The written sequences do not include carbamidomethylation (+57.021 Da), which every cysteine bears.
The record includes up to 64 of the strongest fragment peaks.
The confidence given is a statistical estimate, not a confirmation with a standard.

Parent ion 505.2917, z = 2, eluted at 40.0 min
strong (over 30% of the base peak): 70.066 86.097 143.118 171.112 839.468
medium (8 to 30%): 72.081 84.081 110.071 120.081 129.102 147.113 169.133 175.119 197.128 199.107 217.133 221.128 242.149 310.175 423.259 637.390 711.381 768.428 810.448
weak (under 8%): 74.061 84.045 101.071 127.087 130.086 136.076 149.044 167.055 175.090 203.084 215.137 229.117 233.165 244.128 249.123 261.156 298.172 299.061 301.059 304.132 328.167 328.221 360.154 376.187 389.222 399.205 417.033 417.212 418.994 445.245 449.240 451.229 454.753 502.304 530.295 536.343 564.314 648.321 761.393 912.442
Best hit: GLAMTLLYK, probability 0.99
Mods: none | Chemical formula: C47H80N10O12S | Calculated monoisotopic mass: 1008.5678 Da | Mass error: +1.0 ppm | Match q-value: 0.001 | Residues whose order the peaks leave open: G1-L2
Peak identities: imm. T 74.061; imm. K-NH3 84.081; imm. L/I 86.097; y1-H2O 129.102; y1-NH3 130.086; imm. Y 136.076; a2 143.118; y1 147.113; b2 171.112; AM-CO internal 175.090; TL-H2O internal 197.128; AM internal 203.084; TL internal 215.137; b3 242.149; AMT internal 304.132; y2 310.175; TLL internal 328.221; y3 423.259; y4 536.343; y5 637.390; y6 768.428; y7 839.468

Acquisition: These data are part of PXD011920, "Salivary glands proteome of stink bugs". Sample conditions: material: salivary glands (mature females); extract: soluble protein, trypsin digest. Peptides were generated by digestion with trypsin. Instrument: Q Exactive Plus.